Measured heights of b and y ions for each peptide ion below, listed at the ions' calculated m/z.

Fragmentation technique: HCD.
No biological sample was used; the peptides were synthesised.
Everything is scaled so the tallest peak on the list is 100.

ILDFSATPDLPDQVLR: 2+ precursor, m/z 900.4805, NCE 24
175.12 4 y1
227.18 8 b2
288.20 4 y2
342.20 21 b3
387.27 2 y3
489.27 5 b4
515.33 5 y4
526.79 3 y9++
576.30 6 b5
577.31 3 y10++
647.34 11 b6
727.41 27 y6
729.88 2 y13++
748.39 16 b7
840.49 13 y7
955.52 3 y8
960.47 1 b9
1052.57 100 y9
1073.55 3 b10
1153.62 25 y10
1224.66 13 y11
1311.69 12 y12
1458.76 2 y13
1573.79 4 y14

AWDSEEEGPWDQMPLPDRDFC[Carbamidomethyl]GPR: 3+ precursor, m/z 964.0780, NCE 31
175.12 5 y1
258.12 45 b2
272.17 4 y2
329.19 4 y3
373.15 19 b3
454.21 8 y7++
460.18 6 b4
489.22 2 y4
560.25 14 y9++
589.23 3 b5
636.29 36 y5
665.32 34 y11++
718.27 3 b6
730.84 13 y12++
751.32 6 y6
794.87 88 y13++
852.39 15 y14++
907.42 12 y7
945.42 5 y15++
993.95 43 y16++
1022.45 100 y8
1086.98 34 y18++
1119.50 2 y9
1151.50 33 y19++
1216.03 15 y20++
1232.58 1 y10
1259.54 33 y21++
1317.06 41 y22++
1329.64 2 y11

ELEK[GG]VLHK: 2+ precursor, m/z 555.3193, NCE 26
147.11 70 y1
243.13 35 b2
284.17 75 y2
369.73 12 y5++
397.26 40 y3
434.26 57 y6++
490.80 43 y7++
496.32 38 y4
614.31 9 b4
713.38 14 b5
738.46 61 y5
867.50 100 y6
963.53 49 b7

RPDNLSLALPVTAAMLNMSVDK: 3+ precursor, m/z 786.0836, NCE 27
147.11 4 y1
262.14 7 y2
361.21 4 y3
398.72 4 b7++
434.24 24 b8++
448.24 7 y4
490.78 16 b9++
539.31 13 b10++
579.28 4 y5
588.84 3 b11++
639.36 7 b12++
674.88 2 b13++
683.35 4 b6
688.85 27 y13++
693.32 18 y6
710.40 8 b14++
745.39 5 y14++
775.92 2 b15++
796.43 12 b7
806.41 22 y7
867.47 53 b8
937.45 28 y8
955.01 4 b18++
980.55 100 b9
1008.49 28 y9
1079.52 21 y10
1176.67 8 b11
1180.57 31 y11
1279.64 6 y12
1376.69 34 y13

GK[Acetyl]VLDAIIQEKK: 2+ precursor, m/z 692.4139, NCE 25
147.11 12 y1
228.13 82 b2
275.21 10 y2
327.20 69 b3
404.25 8 y3
440.29 16 b4
532.31 14 y4
555.31 15 b5
578.85 26 y10++
626.35 9 b6
645.39 21 y5
663.90 9 y11++
739.43 15 b7
758.48 17 y6
829.51 38 y7
852.52 4 b8
944.54 55 y8
980.58 3 b9
1057.63 100 y9
1109.62 13 b10
1156.69 64 y10

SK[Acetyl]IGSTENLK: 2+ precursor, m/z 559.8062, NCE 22
147.11 3 y1
258.14 100 b2
260.20 2 y2
371.23 45 b3
374.24 2 y3
428.25 4 b4
431.24 1 y8++
503.28 2 y4
515.28 2 b5
516.29 6 y9++
604.33 4 y5
691.36 7 y6
748.38 87 y7
861.47 93 y8
972.50 2 b9

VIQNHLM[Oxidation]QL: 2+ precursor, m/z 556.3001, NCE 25
132.10 9 y1
213.16 92 b2
260.16 45 y2
341.22 16 b3
407.20 17 y3
426.72 26 b7++
450.22 22 y7++
455.26 4 b4
490.75 68 b8++
506.77 26 y8++
520.28 8 y4
592.32 10 b5
657.34 12 y5
705.40 21 b6
771.38 25 y6
852.44 87 b7
899.44 100 y7
980.50 16 b8
1012.52 14 y8